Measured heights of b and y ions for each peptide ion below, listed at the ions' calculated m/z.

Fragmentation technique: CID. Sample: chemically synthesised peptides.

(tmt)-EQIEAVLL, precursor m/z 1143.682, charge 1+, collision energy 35
359.213 20 b1
487.271 80 b2
600.355 90 b3
729.398 270 b4
800.435 549 b5
899.504 999 b6
1012.588 739 b7

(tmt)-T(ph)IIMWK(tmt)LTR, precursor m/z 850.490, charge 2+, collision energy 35
276.167 50 y2
389.251 130 y3
411.184 440 b1
524.268 130 b2
588.860 100 y7++
637.352 450 b3
645.402 679 y8++
656.369 50 b6++
712.911 100 b7++
746.509 400 y4
763.435 250 b8++
768.393 390 b4
932.588 500 y5
954.472 180 b5
1063.628 809 y6
1176.712 749 y7
1289.797 999 y8
1311.730 130 b6
1424.814 80 b7
1525.862 100 b8

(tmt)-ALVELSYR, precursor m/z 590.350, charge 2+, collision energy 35
175.119 80 y1
301.207 220 b1
338.182 50 y2
414.291 270 b2
425.214 50 y3
513.360 300 b3
538.298 919 y4
642.402 999 b4
667.341 160 y5
755.486 370 b5
766.409 290 y6
842.518 440 b6
879.493 380 y7
1005.582 70 b7

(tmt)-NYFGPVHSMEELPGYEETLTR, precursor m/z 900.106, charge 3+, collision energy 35
490.298 30 y4
507.276 20 b2
522.777 100 b7++
533.264 30 y9++
566.293 170 b8++
589.806 10 y10++
619.341 40 y5
631.813 70 b9++
654.345 60 b3
696.334 220 b10++
711.366 180 b4
748.384 50 y6
760.856 919 b11++
808.419 130 b5
817.398 949 b12++
827.885 20 y14++
865.924 60 b13++
907.488 120 b6
911.447 40 y7
945.949 10 y16++
968.468 70 y8
975.966 10 b15++
994.475 50 y17++
1044.546 100 b7
1065.521 999 y9
1105.009 10 b17++
1131.578 10 b8
1155.533 10 b18++
1178.605 90 y10
1212.075 20 b19++
1262.619 20 b9
1307.648 90 y11
1436.690 40 y12
1567.731 30 y13
1633.788 20 b12
1654.763 20 y14

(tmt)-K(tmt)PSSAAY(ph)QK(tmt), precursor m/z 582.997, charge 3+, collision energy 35
252.671 10 y2++
294.218 430 b1++
342.744 20 b2++
374.186 20 y3++
376.276 360 y1
386.260 180 b3++
409.704 90 y4++
429.776 370 b4++
445.223 60 y5++
465.295 999 b5++
488.739 310 y6++
500.813 470 b6++
504.334 240 y2
532.255 110 y7++
587.428 210 b1
622.328 240 b7++
684.481 20 b2
686.357 200 b8++
747.364 420 y3
771.513 40 b3
818.401 539 y4
858.545 20 b4
889.438 210 y5
929.582 40 b5
976.470 60 y6
1000.619 30 b6
1063.502 10 y7
1160.555 220 y8

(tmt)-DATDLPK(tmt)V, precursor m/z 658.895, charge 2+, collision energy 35
345.197 130 b1
416.234 70 b2
475.344 40 y2
517.282 60 b3
572.397 390 y3
600.355 280 b7++
632.309 999 b4
685.481 779 y4
745.393 250 b5
800.508 70 y5
842.446 10 b6
901.556 70 y6
972.593 110 y7

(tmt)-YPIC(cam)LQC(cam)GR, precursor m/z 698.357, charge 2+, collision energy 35
232.140 10 y2
392.171 30 y3
393.234 340 b1
490.286 20 b2
520.230 20 y4
603.370 60 b3
633.314 90 y5
763.401 50 b4
793.344 70 y6
876.485 50 b5
906.428 30 y7
1003.481 999 y8
1004.544 519 b6
1164.574 20 b7
1221.596 20 b8

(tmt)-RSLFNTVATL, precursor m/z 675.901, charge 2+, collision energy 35
233.150 50 y2
304.187 10 y3
386.271 20 b1
424.253 40 b5++
473.303 10 b2
474.777 230 b6++
524.311 569 b7++
559.830 999 b8++
586.387 30 b3
610.353 689 b9++
618.346 50 y6
733.456 30 b4
847.499 40 b5
948.546 70 b6
1047.615 140 b7
1118.652 190 b8
1219.700 10 b9